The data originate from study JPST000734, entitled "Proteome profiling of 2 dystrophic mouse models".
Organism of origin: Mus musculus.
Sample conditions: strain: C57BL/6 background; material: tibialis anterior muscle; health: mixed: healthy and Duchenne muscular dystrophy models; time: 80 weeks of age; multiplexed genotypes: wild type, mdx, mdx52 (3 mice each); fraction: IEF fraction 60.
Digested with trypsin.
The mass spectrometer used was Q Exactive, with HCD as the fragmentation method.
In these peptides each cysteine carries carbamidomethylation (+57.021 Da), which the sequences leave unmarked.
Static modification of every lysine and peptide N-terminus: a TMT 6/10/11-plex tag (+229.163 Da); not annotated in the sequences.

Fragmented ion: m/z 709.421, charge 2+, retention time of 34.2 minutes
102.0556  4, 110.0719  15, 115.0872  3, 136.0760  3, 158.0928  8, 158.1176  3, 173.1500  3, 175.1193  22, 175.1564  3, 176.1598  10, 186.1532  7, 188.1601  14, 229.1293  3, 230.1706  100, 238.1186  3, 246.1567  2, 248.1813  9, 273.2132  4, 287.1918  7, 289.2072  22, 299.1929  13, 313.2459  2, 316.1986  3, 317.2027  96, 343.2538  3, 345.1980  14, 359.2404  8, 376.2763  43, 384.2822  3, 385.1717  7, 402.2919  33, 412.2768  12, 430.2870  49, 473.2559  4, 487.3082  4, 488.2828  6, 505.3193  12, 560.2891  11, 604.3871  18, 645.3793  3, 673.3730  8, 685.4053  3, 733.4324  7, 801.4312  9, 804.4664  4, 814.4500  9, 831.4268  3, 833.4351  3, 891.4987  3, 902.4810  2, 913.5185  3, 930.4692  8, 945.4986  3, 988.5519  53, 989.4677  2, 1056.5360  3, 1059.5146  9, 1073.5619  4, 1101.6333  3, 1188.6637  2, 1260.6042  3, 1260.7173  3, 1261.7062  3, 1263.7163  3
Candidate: SIPSAEVEK
Estimated confidence: very high
Modifications: only the fixed ones | Calculated monoisotopic mass: 1416.8230 Da | Intensity explained: 65% | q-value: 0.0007 | From protein: Sacsin (Sacs, Q9JLC8)
Ion assignments: 376.2763 y(1); 505.3193 y(2); 604.3871 y(3); 733.4324 y(4); 804.4664 y(5); 891.4987 y(6); 988.5519 y(7); 1101.6333 y(8); 317.2027 b(1); 430.2870 b(2); 685.4053 b(5); 814.4500 b(6); 913.5185 b(7); 487.3082 y(2)-H2O; 412.2768 b(2)-H2O; 289.2072 a(1); 402.2919 a(2); 385.1717 internal PSAE; 102.0556 Imm-E; 230.1706 tag ion
Looks chimeric with: DQSLQEELAR, 2+, precursor 709.38. Ions: 175.1193 y(1); 246.1567 y(2); 359.2404 y(3); 473.2559 b(2); 488.2828 y(4); 560.2891 b(3); 673.3730 b(4); 801.4312 b(5); 930.4692 b(6); 945.4986 y(8); 1059.5146 b(7); 1073.5619 y(9)